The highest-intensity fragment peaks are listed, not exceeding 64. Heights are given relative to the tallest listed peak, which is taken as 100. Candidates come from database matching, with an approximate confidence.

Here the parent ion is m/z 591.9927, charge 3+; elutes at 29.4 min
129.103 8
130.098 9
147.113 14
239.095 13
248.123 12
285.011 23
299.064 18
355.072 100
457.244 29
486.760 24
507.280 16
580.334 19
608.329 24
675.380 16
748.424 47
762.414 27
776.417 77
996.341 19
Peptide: RHSNIPAHVSPAFNVK
Estimated probability: 90%
Monoisotopic mass: 1772.9434 Da
Intensity explained: 55%
Residues whose order the peaks leave open: R1-N4, P6-A7, P11-V15
Assignments:
129.103	y1-H2O
147.113	y1
248.123	b4 2+
457.244	b8 2+
580.334	a5
608.329	b5
675.380	y6
748.424	a7
762.414	y7
776.417	b7

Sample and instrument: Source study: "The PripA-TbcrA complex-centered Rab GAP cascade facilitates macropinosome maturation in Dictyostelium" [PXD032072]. Organism: Dictyostelium discoideum. Cleavage enzyme: trypsin. Setup: Q Exactive, HCD.